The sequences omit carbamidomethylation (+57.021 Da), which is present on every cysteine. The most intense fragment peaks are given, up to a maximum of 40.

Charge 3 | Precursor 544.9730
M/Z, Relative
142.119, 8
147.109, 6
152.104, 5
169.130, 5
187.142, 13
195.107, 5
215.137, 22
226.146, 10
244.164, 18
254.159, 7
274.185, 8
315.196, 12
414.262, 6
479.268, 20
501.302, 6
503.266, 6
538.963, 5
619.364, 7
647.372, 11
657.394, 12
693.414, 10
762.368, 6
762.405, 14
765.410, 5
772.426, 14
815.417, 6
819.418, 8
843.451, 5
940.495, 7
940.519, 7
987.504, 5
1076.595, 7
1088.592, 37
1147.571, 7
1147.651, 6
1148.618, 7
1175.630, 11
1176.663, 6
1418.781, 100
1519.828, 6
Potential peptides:
  LTPRPQPADGVSVAPK [very high]
PTMs: none
Elemental formula: C72H121N21O22
Error: -1.4 ppm
Explained intensity: 46%
Bonds covered: 8 of 15
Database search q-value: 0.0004
Neutral mass: 1631.897 Da
Order taken from the database: P3-Q6, G10-V11, S12-A14, P15-K16
What each peak is:
187.142	a(2)
215.137	b(2)
244.164	y(2)
501.302	y(5)
538.963	precursor-H2O+++
657.394	y(7)
693.414	b(6)
772.426	y(8)
843.451	y(9)
940.519	y(10)
1418.781	y(14)
1519.828	y(15)

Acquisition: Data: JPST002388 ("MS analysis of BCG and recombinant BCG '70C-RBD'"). Experimental condition: organism: Mycobacterium bovis BCG; medium: Sauton medium; extract: SDS-PAGE gel band, in-gel trypsin digest. Peptides were produced with trypsin as the protease. The instrument in this experiment was TripleTOF 5600.